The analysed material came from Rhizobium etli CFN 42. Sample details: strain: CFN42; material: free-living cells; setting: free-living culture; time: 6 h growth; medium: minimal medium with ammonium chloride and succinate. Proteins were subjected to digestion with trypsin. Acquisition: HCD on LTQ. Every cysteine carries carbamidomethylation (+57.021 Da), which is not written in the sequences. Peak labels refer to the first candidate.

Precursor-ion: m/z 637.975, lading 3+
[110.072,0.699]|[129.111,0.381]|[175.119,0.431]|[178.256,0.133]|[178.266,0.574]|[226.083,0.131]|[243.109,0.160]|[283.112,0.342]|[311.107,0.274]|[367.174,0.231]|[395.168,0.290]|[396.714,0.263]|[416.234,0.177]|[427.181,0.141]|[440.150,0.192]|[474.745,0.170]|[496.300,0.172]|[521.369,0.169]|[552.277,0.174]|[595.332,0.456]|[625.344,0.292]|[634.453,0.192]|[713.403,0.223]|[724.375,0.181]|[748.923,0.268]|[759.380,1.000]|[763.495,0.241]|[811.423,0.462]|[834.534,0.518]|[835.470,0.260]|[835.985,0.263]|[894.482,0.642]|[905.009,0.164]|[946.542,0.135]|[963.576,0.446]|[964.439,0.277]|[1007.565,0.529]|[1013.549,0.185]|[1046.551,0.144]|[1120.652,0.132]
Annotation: 759.380 = y12++, 110.072 = imm(H), 811.423 = y6+, 175.119 = y1+, 625.344 = y5+, 395.168 = b4+, 964.439 = b9+, 367.174 = a4+, 552.277 = y13+++, 496.300 = y4+, 474.745 = y7++
What it could be: {"DAAHPETLEHWEALHR": "90%"}
Mods: none; Molecular formula: C84H122N26O26; Intensity explained: 35%; From protein: Probable transcriptional regulator protein, GntR family (RHE_CH02297, Q2K7V9); Location: 142-157; Measured neutral mass: 1910.903 Da; Order not fixed by the main ion series: D1-A3, P5-E9, A13-H15